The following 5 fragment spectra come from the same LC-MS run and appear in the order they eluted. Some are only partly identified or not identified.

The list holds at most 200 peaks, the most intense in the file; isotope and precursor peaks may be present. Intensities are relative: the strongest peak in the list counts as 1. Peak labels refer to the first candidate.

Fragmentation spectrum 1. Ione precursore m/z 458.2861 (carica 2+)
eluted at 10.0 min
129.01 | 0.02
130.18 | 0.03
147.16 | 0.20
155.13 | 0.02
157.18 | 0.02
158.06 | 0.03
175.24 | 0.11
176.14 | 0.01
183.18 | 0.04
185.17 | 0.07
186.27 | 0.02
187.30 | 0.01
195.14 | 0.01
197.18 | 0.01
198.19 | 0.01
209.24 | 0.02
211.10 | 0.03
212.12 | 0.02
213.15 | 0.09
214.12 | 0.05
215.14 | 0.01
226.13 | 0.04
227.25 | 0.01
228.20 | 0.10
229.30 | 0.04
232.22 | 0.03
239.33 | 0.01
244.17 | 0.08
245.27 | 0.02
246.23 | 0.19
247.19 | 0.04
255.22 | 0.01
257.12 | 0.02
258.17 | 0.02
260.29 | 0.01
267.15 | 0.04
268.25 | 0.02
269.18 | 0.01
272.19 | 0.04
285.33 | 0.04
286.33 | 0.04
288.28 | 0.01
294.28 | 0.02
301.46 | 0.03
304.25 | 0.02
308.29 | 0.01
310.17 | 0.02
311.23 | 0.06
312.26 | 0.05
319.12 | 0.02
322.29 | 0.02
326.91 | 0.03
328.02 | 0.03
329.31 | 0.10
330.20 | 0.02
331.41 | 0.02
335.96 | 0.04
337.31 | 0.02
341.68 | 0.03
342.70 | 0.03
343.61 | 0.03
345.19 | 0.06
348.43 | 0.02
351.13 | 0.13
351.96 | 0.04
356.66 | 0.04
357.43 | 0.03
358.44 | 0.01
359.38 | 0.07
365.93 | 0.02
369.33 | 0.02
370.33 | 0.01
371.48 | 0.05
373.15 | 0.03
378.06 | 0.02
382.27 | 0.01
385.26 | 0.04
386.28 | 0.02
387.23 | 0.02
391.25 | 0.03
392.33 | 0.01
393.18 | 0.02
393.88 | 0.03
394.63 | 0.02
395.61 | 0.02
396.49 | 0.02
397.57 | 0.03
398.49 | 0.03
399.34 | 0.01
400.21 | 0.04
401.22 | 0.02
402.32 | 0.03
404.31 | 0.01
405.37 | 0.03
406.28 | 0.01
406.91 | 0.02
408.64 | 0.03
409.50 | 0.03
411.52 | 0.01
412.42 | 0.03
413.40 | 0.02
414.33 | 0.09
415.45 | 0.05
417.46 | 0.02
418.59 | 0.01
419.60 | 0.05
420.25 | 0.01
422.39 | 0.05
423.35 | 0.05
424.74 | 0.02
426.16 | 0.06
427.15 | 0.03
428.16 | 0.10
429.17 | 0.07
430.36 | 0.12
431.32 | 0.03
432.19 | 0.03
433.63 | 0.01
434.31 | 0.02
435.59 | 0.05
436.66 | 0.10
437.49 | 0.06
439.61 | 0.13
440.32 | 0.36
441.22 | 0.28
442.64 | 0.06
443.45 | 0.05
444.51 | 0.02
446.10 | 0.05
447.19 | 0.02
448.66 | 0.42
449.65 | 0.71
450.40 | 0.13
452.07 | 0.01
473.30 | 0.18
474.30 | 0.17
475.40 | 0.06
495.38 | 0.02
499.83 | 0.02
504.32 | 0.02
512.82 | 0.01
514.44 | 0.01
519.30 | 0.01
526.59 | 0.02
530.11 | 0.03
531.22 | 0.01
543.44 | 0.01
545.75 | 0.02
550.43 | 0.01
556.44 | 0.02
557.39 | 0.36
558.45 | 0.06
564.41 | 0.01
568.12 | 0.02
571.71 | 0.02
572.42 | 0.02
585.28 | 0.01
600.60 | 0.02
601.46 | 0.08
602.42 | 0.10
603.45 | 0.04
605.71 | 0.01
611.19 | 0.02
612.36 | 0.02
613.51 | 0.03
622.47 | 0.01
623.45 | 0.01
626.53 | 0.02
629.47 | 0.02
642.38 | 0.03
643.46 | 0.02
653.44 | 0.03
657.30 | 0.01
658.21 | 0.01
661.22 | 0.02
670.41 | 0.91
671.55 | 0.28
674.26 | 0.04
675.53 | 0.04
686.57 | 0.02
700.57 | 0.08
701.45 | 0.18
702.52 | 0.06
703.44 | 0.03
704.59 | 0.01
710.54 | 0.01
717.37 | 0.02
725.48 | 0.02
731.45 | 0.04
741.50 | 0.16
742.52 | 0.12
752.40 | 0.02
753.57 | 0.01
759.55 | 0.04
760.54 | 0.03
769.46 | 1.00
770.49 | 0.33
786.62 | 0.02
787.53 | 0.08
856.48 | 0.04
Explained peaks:
  147.16 y1 +K
  246.23 y2 +V
  359.38 y3 +L
  759.55 y7
  228.20 b2 +RA
  329.31 b3 +T
  557.39 b5 +EV
  670.41 b6 +L
  769.46 b7 +V
  311.23 b3-H2O
  653.44 b6-NH3
  440.32 b4-H2O or y4-H2O
  741.50 y7-H2O or a7
  449.65 prec-H2O++
  558.45 b5 iso1
  671.55 b6 iso1
  770.49 b7 iso1
Candidate: RATEVLVK (confidence 85%)
Elemental formula: C40H74N12O12 | Calculated mass: 914.5549 Da | Precursor mass error: +3.0 ppm | Intensity explained: 42%

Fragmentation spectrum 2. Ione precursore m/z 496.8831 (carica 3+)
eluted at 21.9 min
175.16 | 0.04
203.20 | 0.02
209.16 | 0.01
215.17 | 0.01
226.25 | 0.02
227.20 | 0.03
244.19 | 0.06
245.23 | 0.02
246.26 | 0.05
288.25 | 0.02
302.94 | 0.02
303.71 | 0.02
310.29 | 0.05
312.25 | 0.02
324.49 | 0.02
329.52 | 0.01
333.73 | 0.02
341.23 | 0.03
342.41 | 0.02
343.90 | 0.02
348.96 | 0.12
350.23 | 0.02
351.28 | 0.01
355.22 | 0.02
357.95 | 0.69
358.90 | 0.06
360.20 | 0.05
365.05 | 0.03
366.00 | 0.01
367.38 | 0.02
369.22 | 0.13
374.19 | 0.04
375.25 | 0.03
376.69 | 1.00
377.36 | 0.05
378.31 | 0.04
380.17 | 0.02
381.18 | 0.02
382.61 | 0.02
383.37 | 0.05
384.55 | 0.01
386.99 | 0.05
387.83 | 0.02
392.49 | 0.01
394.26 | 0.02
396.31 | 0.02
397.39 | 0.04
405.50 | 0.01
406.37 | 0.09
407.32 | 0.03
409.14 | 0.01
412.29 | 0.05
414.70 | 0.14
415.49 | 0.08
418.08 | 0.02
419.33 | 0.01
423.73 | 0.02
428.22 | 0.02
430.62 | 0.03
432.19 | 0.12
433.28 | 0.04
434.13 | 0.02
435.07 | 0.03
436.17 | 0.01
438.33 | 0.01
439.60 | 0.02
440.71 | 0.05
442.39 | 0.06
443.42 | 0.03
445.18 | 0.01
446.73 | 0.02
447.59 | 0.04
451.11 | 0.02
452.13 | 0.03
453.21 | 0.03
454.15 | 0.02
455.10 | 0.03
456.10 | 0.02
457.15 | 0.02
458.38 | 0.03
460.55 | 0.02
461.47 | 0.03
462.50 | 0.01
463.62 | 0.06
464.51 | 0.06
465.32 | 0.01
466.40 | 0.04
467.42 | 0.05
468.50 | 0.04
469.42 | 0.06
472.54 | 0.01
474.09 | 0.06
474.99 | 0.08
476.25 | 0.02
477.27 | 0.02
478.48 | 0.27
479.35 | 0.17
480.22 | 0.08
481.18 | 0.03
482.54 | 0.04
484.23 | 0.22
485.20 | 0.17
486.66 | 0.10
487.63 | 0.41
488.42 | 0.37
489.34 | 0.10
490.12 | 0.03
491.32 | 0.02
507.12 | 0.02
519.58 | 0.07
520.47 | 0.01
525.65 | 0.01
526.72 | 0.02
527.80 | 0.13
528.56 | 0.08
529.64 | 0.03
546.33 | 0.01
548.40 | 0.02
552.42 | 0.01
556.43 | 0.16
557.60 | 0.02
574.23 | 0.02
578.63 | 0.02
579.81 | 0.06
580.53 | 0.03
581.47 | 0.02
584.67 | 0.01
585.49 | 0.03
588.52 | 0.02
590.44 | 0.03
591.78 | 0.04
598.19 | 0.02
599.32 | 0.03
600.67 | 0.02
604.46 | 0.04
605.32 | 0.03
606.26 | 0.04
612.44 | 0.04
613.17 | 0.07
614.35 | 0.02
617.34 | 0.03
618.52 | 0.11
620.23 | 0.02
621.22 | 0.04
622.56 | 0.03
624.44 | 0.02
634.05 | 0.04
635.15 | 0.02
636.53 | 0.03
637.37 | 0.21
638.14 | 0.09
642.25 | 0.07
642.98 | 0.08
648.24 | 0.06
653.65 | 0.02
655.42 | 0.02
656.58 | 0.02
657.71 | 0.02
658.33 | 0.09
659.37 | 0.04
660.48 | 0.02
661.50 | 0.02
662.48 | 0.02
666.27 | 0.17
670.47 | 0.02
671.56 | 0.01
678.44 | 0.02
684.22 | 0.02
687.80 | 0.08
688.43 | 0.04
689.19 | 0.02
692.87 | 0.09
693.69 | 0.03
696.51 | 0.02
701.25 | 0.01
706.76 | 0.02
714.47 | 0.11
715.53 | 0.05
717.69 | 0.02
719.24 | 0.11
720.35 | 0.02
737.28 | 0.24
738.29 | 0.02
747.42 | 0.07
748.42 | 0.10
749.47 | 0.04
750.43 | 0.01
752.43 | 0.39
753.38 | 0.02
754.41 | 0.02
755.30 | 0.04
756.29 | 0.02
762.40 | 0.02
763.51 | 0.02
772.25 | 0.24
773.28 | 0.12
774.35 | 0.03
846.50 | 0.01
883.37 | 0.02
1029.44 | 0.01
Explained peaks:
  246.26 y2 +AR
  617.34 y5 +ENQ
  714.47 y6 +P
  357.95 y6++
  414.70 y7++ +N
  527.80 y9++ +PE
  348.96 y6-H2O++
  715.53 y6 iso1
Candidate: AMN[Deamidated]DPENPENQAR isolated at M+2 (confidence 80%) / AMNDPENPENQAR isolated at M+3 (confidence 5%)
Either deamidation, or the instrument picked a heavier isotope.

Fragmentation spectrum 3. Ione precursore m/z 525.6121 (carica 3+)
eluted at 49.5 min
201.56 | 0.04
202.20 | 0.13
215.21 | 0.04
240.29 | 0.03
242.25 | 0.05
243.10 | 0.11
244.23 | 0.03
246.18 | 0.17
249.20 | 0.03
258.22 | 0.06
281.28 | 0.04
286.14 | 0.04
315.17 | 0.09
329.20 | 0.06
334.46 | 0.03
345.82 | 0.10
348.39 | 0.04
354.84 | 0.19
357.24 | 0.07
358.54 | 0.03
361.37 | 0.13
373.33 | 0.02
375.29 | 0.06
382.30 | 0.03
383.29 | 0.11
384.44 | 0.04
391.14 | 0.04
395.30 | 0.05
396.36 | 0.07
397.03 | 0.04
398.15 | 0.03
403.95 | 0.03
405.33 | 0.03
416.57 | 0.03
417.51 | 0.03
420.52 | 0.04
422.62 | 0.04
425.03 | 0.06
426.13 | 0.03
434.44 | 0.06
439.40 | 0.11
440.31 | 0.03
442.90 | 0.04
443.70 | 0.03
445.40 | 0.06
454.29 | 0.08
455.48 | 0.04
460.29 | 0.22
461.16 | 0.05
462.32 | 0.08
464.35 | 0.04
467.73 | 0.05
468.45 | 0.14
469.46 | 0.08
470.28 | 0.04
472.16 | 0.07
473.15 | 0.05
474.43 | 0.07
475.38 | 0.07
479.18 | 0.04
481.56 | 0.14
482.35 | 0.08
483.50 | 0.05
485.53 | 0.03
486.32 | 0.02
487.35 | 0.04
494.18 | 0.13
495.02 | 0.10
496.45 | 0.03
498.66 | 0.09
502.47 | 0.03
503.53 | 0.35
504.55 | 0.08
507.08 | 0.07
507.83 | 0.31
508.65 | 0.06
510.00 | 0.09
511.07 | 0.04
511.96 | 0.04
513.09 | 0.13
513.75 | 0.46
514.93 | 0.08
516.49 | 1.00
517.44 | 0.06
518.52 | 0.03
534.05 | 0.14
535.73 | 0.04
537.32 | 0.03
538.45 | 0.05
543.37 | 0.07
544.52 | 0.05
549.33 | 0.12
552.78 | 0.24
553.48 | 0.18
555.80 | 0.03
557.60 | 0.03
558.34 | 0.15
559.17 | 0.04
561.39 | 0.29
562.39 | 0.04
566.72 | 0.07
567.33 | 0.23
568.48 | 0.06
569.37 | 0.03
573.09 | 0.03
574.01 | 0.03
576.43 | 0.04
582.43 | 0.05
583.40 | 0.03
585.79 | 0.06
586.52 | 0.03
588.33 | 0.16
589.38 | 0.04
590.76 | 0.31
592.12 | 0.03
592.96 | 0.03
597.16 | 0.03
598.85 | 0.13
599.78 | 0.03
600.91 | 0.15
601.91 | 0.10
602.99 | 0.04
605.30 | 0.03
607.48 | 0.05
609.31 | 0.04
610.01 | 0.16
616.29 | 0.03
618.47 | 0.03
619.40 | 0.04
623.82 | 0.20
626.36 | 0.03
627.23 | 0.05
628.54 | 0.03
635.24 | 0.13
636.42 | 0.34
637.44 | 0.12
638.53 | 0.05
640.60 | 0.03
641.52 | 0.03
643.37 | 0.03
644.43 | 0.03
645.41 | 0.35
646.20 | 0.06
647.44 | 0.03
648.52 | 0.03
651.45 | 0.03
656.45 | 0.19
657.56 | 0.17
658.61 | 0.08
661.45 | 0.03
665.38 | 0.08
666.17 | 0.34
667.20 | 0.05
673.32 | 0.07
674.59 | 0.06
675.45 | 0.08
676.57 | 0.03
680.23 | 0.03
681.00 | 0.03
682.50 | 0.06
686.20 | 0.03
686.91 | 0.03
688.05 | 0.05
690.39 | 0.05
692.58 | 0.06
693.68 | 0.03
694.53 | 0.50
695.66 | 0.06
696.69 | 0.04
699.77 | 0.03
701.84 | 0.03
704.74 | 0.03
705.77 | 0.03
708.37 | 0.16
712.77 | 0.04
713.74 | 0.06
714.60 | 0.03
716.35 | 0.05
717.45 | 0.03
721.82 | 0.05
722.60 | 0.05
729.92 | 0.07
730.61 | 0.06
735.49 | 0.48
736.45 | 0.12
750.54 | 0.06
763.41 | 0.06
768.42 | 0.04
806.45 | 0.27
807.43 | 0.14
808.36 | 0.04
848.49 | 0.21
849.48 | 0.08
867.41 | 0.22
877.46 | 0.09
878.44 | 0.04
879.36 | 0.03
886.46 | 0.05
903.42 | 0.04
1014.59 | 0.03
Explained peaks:
  246.18 y2 +AR
  460.29 y4 +VD
  561.39 y5 +T
  708.37 y6 +F
  354.84 y6++
  610.01 y11++
  645.41 y12++ +A
  286.14 b3 +N[Deamidated]GI
  357.24 b4 +A
  768.42 b8
  867.41 b9 +V
  1014.59 b10 +F
  507.83 b10++
  558.34 b11++ +T
  665.38 b13++ +VD
  636.42 y12-H2O++
  549.33 b11-H2O++
  598.85 b12-H2O++
  656.45 b13-H2O++
  461.16 y4 iso1
  562.39 y5 iso1
Candidate: N[Deamidated]GIADKPAVFTVDAR (confidence 98%)
Elemental formula: C69H111N19O23 | Calculated mass: 1573.8100 Da | Precursor mass error: +2.8 ppm | Intensity explained: 20% | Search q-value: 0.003 | Protein's organism: Magallana gigas

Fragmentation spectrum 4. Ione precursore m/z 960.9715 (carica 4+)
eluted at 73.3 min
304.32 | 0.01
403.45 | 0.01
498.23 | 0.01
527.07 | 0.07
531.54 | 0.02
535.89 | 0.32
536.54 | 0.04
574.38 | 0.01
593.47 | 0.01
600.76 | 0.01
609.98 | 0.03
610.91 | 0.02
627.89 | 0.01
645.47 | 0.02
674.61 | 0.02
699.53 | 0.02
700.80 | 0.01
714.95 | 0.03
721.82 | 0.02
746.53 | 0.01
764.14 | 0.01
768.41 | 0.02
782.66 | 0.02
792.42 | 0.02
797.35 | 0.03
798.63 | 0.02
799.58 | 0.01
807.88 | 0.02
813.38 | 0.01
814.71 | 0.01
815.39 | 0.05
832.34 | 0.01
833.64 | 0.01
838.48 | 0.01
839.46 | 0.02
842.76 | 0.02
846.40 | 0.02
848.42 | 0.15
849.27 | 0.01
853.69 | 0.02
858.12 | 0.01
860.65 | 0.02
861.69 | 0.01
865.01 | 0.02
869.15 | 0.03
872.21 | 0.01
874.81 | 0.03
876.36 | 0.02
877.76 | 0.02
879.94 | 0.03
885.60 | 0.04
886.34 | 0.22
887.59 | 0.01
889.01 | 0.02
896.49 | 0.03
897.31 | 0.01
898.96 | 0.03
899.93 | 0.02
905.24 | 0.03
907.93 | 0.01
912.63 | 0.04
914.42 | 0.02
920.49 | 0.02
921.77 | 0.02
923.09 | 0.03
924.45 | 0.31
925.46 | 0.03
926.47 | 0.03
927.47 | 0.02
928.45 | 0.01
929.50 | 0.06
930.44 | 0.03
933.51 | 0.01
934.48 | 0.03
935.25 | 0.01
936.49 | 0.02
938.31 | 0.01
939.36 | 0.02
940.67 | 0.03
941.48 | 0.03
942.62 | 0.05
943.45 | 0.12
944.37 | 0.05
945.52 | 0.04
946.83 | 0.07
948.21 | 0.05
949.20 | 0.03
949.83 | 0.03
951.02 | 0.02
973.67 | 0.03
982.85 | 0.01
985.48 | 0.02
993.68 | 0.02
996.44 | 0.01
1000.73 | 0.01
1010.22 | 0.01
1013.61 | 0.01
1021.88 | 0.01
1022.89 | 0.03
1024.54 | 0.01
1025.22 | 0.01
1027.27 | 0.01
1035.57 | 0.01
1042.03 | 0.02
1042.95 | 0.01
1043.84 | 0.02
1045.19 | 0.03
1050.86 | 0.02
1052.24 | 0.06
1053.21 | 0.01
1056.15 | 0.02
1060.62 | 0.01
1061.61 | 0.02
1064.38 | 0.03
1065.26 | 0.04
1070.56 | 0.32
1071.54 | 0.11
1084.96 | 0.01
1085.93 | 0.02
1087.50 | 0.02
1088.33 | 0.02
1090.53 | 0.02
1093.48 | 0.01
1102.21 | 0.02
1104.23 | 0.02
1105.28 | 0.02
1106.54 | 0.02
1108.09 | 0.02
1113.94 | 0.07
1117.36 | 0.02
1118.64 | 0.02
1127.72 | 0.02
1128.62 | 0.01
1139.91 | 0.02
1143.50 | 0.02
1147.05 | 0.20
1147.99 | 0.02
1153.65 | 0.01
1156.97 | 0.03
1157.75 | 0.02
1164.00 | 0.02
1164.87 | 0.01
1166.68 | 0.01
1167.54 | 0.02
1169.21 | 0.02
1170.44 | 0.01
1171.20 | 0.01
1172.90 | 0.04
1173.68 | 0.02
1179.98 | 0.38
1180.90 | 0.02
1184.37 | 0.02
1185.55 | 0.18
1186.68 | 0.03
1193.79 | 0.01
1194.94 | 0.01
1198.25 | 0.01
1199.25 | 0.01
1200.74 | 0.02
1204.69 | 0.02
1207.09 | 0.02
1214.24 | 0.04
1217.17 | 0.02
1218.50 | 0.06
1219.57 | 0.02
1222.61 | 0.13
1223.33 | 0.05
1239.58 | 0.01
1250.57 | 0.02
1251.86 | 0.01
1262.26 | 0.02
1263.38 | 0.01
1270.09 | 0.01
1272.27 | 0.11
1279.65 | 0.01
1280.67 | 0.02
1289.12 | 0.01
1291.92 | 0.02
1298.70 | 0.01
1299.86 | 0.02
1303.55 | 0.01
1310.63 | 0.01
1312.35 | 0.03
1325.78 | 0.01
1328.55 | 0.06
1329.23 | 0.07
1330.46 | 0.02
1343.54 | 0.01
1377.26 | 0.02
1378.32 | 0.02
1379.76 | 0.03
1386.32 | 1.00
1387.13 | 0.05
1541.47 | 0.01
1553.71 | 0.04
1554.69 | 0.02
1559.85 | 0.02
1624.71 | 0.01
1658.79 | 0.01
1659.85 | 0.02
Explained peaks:
  876.36 y8
  1070.56 y10 +PP
  535.89 y10++
  1185.55 y11 +D
  1312.35 y23++
  1218.50 b13
  929.50 b18++
  1222.61 b23++
  1272.27 b24++ +V
  1386.32 b26++ +LD
  1167.54 y11-H2O
  1280.67 y12-H2O
  1379.76 y13-H2O
  815.39 b9-H2O
  943.45 b10-H2O
  1071.54 y10 iso1
  1186.68 y11 iso1
  1219.57 b13 iso1
Candidate: TTSVQATGSKGEAPLWNEEDGWVVLDPPSDTAVVER (confidence 90%)
Elemental formula: C167H258N44O60 | Calculated mass: 3839.8490 Da | Precursor mass error: +2.1 ppm | Intensity explained: 34% | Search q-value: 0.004

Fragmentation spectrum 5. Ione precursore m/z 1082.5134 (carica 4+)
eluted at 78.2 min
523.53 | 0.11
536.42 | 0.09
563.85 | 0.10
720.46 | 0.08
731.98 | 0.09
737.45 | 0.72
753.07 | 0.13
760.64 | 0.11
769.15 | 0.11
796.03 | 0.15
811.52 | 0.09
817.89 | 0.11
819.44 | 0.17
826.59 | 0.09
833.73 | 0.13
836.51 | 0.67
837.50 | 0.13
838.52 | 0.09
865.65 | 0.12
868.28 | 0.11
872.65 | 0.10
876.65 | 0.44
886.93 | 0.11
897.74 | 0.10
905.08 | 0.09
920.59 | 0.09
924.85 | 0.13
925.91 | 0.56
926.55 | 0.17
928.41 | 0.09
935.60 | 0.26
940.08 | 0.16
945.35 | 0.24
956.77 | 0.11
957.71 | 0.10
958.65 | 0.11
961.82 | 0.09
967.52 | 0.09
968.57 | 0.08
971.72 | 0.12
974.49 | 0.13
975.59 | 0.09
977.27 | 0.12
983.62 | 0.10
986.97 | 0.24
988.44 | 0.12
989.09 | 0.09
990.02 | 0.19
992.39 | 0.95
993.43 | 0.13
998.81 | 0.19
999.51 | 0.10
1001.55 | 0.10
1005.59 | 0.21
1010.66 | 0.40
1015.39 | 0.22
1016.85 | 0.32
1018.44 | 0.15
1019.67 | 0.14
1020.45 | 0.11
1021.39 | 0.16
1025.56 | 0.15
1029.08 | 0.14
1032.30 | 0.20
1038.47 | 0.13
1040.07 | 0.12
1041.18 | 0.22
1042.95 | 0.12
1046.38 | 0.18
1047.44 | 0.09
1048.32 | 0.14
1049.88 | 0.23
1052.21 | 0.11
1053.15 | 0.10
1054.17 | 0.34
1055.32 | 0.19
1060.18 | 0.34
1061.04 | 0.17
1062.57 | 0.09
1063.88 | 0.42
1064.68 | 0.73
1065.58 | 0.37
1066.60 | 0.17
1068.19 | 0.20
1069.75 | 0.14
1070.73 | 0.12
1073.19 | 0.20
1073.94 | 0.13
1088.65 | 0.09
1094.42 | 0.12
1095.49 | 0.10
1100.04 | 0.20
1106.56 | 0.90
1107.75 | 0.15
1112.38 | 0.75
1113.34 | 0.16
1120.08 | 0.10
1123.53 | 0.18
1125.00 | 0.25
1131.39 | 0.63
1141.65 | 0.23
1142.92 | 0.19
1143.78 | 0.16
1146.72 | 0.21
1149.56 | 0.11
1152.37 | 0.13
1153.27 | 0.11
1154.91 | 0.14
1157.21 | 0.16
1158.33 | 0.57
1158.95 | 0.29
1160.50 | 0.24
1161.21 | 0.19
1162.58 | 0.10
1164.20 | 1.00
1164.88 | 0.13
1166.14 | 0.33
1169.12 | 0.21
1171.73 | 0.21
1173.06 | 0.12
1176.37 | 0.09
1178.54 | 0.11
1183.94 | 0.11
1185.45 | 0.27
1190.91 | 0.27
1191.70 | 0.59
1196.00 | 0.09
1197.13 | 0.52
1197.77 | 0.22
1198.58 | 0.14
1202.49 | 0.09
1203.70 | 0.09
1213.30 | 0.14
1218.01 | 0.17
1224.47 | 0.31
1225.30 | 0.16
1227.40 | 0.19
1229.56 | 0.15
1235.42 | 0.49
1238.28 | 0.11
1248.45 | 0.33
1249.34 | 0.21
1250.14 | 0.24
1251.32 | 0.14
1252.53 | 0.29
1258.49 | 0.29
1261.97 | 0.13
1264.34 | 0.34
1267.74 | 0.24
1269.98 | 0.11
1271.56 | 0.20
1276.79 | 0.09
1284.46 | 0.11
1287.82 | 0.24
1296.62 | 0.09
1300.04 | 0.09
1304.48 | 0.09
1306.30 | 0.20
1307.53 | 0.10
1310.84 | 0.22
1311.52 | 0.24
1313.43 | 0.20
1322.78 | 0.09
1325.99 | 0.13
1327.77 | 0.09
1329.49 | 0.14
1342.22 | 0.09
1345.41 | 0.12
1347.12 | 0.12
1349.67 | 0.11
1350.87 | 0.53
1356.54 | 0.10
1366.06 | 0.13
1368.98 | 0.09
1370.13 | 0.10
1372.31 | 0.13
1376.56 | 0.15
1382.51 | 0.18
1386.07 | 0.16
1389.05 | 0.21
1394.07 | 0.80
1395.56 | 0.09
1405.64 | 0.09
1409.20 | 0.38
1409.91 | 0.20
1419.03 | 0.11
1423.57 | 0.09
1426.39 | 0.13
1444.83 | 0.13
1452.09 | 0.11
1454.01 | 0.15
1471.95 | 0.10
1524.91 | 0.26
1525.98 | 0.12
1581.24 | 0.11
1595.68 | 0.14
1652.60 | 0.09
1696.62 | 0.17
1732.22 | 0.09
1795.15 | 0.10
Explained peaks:
  536.42 y4
  737.45 y6 +NS
  836.51 y7 +V
  935.60 y8 +V
  992.39 y9 +G
  1063.88 y10 +A
  1191.70 y11 +Q
  1349.67 y13 +AS
  1395.56 y26++
  1005.59 b9
  876.65 b16++
  925.91 b17++ +V
  1224.47 b22++
  1454.01 b26++
  1524.91 b28++ +AA
  1112.38 b31+++ +SQA
  1131.39 b32+++ +G
  1235.42 b35+++ +VVN
  1264.34 b36+++ +S
  1394.07 b39+++ +M[Oxidation]IE
  837.50 y7 iso1
  993.43 y9 iso1
Candidate: HTHDNIDTAADNTMDVVQDLLQSLEEAASQAGVVNSM[Oxidation]IEK isolated at M+1 (confidence 95%)
Elemental formula: C178H289N51O70S2 | Calculated mass: 4325.0064 Da | Intensity explained: 23% | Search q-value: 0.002

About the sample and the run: This sample is of Magallana gigas origin. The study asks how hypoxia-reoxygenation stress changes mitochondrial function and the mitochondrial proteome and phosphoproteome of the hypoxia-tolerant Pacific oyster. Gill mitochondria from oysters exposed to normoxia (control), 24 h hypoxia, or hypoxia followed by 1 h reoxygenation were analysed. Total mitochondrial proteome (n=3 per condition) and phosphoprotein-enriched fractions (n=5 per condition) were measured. Experimental condition: material: gill mitochondria. Protease for the digest: trypsin. The data were collected using CID fragmentation. MS2 resolution: low (0.5 m/z tolerance).